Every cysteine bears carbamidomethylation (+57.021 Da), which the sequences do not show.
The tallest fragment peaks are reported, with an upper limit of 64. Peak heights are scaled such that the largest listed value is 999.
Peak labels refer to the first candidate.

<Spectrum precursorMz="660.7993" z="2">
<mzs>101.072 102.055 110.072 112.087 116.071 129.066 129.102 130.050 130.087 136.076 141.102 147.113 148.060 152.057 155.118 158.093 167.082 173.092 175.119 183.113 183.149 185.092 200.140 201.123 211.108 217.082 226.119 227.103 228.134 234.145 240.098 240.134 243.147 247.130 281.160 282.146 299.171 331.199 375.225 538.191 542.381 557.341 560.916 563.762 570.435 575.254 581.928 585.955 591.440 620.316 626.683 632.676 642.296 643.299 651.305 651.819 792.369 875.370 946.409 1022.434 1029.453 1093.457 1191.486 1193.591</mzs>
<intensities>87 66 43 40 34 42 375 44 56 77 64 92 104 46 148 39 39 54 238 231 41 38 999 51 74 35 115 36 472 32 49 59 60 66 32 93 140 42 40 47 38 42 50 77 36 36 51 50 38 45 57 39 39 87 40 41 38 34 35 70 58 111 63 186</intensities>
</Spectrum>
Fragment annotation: 148.060 y1; 247.130 y2; 375.225 y3; 792.369 y7; 1022.434 y9; 1093.457 y10; 228.134 b2; 299.171 b3; 130.050 y1-H2O; 211.108 b2-NH3; 281.160 b3-H2O; 282.146 b3-NH3; 200.140 a2; 102.055 imm. E
Suggested sequence: NLADDSSENKVE [0.99]
Mods: none | Chemical formula: C52H85N15O25 | Mass error: -0.0 ppm | Share of listed intensity explained: 40% | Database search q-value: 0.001 | Protein: Replication factor C subunit 1 (RFC1, P35251) | Protein positions: 571-582 | Protein's organism: Homo sapiens | Observed mass: 1319.584 Da | Specificity: one end was not made by the enzyme | Residues whose order the peaks leave open: N1-L2, S6-N9

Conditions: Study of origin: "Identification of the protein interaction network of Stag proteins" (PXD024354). Sample organism: Homo sapiens. The sample: strain: HCT116 RAD21-mAID-mClover OsTIR1; material: chromatin-bound protein immunoprecipitate. The peptides result from digestion with trypsin. Spectrometer: Q Exactive. Note that fragments of known charge are reported as if singly charged.